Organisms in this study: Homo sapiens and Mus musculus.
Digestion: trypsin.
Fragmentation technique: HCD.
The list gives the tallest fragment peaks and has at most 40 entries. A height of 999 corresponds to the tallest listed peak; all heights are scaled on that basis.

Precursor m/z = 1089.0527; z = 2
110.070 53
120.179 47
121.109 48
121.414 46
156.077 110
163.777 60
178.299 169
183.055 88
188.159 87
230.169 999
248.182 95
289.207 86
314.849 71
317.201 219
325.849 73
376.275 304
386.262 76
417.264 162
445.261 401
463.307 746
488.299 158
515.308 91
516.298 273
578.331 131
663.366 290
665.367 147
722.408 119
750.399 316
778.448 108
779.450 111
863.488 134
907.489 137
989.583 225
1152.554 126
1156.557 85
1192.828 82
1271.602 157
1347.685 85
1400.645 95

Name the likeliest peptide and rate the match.
(tmt)-SQAFSLYEDEISDSK(tmt)
Certainty: very high
Close rivals: none found

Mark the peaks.
376.275 y(1), 463.307 y(2), 578.331 y(3), 665.367 y(4), 778.448 y(5), 907.489 y(6), 317.201 b(1), 445.261 b(2), 516.298 b(3), 663.366 b(4), 750.399 b(5), 863.488 b(6), 289.207 a(1), 417.264 a(2), 488.299 a(3), 722.408 a(5), 230.169 whole tag